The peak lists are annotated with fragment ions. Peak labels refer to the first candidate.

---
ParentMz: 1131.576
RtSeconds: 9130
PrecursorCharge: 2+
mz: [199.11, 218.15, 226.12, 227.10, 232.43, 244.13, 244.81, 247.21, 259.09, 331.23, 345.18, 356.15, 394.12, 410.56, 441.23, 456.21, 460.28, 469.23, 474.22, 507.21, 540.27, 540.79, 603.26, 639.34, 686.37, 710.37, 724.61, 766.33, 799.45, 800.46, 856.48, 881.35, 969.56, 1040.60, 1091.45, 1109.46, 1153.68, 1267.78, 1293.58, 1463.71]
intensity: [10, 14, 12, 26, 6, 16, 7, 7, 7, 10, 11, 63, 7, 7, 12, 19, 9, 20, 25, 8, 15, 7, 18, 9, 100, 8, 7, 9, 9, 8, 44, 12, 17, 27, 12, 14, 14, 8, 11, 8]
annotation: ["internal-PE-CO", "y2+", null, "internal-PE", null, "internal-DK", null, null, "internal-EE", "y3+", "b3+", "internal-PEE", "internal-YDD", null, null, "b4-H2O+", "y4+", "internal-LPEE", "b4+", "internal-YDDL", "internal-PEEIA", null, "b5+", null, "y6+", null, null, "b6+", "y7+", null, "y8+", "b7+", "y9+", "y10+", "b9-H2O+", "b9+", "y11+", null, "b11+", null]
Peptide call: TDKEEYDDLIAIGLPEEIAK (very strong)
Theoretical neutral mass: 2261.1315 Da
Source protein: NmrA-like domain-containing protein (CT1084, Q8KDG6)
Residues: 232-251
Species: Chlorobaculum tepidum

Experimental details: Sampled organism(s): Chlorobaculum tepidum TLS. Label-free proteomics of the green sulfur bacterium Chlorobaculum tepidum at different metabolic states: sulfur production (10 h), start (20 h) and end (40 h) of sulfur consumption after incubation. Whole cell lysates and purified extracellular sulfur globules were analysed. The sample: material: whole cell lysate; time: 40 hours post incubation. Protein digestion was performed with trypsin. How were the ions fragmented? By HCD.